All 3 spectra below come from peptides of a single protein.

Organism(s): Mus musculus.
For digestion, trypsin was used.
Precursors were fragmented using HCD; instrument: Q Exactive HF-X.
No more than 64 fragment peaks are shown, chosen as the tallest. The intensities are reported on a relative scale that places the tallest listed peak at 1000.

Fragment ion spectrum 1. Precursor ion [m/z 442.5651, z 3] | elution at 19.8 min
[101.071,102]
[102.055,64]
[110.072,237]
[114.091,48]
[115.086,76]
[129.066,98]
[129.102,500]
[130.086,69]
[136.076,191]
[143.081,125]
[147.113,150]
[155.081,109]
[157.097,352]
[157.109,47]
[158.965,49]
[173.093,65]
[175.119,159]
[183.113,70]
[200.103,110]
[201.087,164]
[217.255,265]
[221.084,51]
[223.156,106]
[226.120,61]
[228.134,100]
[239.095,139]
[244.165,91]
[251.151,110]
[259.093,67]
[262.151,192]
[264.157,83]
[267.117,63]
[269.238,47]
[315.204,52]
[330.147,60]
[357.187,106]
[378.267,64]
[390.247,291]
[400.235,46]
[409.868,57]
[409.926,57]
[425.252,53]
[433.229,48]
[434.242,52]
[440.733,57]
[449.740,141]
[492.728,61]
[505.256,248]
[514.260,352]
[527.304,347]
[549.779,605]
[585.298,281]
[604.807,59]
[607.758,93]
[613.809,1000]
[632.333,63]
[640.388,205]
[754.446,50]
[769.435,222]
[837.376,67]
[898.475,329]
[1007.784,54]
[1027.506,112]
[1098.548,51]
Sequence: VGAAEEELHKSR
Conf.: very high
Annotated peaks:
m/z 175.119: y1 +R
m/z 262.151: y2 +S
m/z 390.247: y3 +K
m/z 527.304: y4 +H
m/z 264.157: y4(2+)
m/z 640.388: y5 +L
m/z 769.435: y6 +E
m/z 898.475: y7 +E
m/z 449.740: y7(2+)
m/z 1027.506: y8 +E
m/z 514.260: y8(2+)
m/z 1098.548: y9 +A
m/z 549.779: y9(2+)
m/z 585.298: y10(2+) +A
m/z 613.809: y11(2+) +G
m/z 157.097: b2 +VG
m/z 228.134: b3 +A
m/z 157.109: y1-18
m/z 440.733: y7-18(2+)
m/z 505.256: y8-18(2+)
m/z 604.807: y11-18(2+)
m/z 129.102: a2
m/z 101.071: internal GA-28
m/z 115.086: internal AA-28
m/z 129.066: internal GA
m/z 143.081: internal AA
m/z 173.093: internal AE-28
m/z 200.103: internal GAA
m/z 201.087: internal AE
m/z 223.156: internal LH-28
m/z 251.151: internal LH
m/z 259.093: internal EE
m/z 102.055: immonium E
m/z 110.072: immonium H

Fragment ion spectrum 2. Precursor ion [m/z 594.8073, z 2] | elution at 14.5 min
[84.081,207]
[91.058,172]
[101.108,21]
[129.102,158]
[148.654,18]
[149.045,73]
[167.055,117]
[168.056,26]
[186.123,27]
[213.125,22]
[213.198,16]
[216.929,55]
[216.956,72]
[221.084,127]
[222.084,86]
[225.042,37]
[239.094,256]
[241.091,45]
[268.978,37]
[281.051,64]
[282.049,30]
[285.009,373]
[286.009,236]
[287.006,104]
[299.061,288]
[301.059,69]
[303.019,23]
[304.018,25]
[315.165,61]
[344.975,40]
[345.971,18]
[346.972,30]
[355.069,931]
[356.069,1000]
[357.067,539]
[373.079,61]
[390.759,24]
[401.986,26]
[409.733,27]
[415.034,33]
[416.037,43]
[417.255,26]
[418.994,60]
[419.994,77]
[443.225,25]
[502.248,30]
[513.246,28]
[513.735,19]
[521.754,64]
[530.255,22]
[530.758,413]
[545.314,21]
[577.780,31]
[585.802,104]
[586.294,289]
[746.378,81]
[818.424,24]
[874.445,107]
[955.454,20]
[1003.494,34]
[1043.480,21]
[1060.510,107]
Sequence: KGEGASNQNRK
Conf.: very high
Annotated peaks:
m/z 417.255: y3 +NRK
m/z 545.314: y4 +Q
m/z 874.445: y8
m/z 1003.494: y9 +E
m/z 502.248: y9(2+)
m/z 1060.510: y10 +G
m/z 530.758: y10(2+)
m/z 186.123: b2 +KG
m/z 315.165: b3 +E
m/z 443.225: b5 +GA
m/z 530.255: b6 +S
m/z 521.754: b10(2+)
m/z 129.102: y1-18
m/z 1043.480: y10-17
m/z 101.108: a1
m/z 585.802: precursor-18(2+)
m/z 586.294: precursor-17(2+)
m/z 84.081: immonium K-17

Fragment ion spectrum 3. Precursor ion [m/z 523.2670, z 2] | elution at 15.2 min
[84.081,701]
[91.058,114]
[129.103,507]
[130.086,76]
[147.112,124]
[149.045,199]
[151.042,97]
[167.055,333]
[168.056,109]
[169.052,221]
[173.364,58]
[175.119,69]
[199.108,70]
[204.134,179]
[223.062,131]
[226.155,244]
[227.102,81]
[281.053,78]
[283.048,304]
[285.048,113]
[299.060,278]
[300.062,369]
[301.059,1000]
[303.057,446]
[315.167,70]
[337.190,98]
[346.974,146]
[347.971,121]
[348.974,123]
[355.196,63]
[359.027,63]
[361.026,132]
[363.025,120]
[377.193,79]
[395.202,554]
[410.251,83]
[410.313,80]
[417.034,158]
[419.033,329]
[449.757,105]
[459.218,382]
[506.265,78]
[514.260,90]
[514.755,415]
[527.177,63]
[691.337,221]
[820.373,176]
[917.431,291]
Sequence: KPEGTSNQGK
Conf.: very high
Annotated peaks:
m/z 147.112: y1 +K
m/z 204.134: y2 +G
m/z 691.337: y7
m/z 820.373: y8 +E
m/z 917.431: y9 +P
m/z 459.218: y9(2+)
m/z 226.155: b2 +KP
m/z 355.196: b3 +E
m/z 129.103: y1-18
m/z 130.086: y1-17
m/z 315.167: y3-17
m/z 337.190: b3-18
m/z 514.260: precursor-18(2+)
m/z 514.755: precursor-17(2+)
m/z 84.081: immonium K-17

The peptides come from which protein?
Ribosome-binding protein 1 (Rrbp1, Q99PL5).